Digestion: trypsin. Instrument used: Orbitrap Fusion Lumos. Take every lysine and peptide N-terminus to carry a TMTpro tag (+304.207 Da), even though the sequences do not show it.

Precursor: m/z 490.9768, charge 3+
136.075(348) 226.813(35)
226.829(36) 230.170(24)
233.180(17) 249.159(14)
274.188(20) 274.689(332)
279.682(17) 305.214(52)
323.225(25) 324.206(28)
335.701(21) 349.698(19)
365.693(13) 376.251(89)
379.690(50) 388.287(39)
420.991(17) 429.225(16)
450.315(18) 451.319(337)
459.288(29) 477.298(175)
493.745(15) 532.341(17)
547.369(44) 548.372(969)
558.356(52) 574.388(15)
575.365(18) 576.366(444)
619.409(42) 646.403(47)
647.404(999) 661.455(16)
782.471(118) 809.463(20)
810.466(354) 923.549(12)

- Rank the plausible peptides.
  ATVAYIPK, near certain, 99%

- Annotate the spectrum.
  136.075 [Y immonium], 274.689 [y2 2+], 305.214 [cleaved tag], 376.251 [b1], 451.319 [y1], 459.288 [b2-H2O], 477.298 [b2], 548.372 [y2], 558.356 [b3-H2O], 576.366 [b3], 619.409 [a4], 647.404 [b4], 661.455 [y3], 782.471 [a5], 810.466 [b5], 923.549 [b6]

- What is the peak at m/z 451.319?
  m/z 451.319 is labelled y1, which refers to the last residue (K), charge 1+.